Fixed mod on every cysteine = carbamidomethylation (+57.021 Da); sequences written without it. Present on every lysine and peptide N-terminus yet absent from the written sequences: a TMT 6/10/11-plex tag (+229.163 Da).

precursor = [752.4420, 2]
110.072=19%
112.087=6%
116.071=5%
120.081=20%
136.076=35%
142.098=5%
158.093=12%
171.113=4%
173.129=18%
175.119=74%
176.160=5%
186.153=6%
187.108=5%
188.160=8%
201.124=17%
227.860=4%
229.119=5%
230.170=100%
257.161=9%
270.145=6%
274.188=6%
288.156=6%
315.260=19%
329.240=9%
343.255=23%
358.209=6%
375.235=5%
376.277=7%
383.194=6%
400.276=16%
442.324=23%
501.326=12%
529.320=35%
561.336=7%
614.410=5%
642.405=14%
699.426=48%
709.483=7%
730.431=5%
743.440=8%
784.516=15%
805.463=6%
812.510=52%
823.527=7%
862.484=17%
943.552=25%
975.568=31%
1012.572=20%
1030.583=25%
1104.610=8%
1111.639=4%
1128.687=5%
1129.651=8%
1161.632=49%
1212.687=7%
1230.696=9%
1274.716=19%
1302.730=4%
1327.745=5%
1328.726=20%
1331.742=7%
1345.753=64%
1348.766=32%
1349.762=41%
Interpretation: LGELGLMSVTVR
Confidence in the match: confident, 99%
Alternative assignments: none in contention
Elemental formula: C63[13C]4H119N16[15N]O19S
Intensity explained: 66%
Backbone bonds with an ion: 11 of 11
Source protein: Short-chain specific acyl-CoA dehydrogenase, mitochondrial (Dmel\CG4860, Q9VGC2)
Protein positions: 77-88
Taxon: Drosophila melanogaster
Neutral mass: 1502.869 Da
Order not fixed by the main ion series: none
Labelled peaks:
175.119 → y1 +R
274.188 → y2 +V
375.235 → y3 +T
561.336 → y5 +SV
805.463 → y7 +LM
862.484 → y8 +G
975.568 → y9 +L
1104.610 → y10 +E
1161.632 → y11 +G
343.255 → b1 +L
400.276 → b2 +G
529.320 → b3 +E
642.405 → b4 +L
699.426 → b5 +G
812.510 → b6 +L
943.552 → b7 +M
1030.583 → b8 +S
1129.651 → b9 +V
1230.696 → b10 +T
158.093 → y1-17
257.161 → y2-17
358.209 → y3-17
1012.572 → b8-18
1111.639 → b9-18
1212.687 → b10-18
315.260 → a1
501.326 → a3
614.410 → a4
784.516 → a6
743.440 → prec-18^2+
171.113 → internal-LG
173.129 → internal-VT-28
187.108 → internal-SV
201.124 → internal-VT
270.145 → internal-SVT-18
288.156 → internal-SVT
112.087 → R-17 immonium
230.170 → cleaved tag

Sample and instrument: The specimen is from Drosophila melanogaster. EdU pulse (about 10 min) or thymidine chase (30 min), formaldehyde fixation, click biotinylation, streptavidin capture; trypsin digestion, TMT10plex labelling, MudPIT LC-MS/MS on Exploris 480 (embryos) or Q Exactive HF (S2 cells), Proteome Discoverer search results. Experimental condition: extract: iPOND streptavidin pull-down of EdU-labelled nascent chromatin; multiplexed conditions: EdU pulse and thymidine chase replicates. Proteolytic enzyme: trypsin. The data were collected using HCD fragmentation.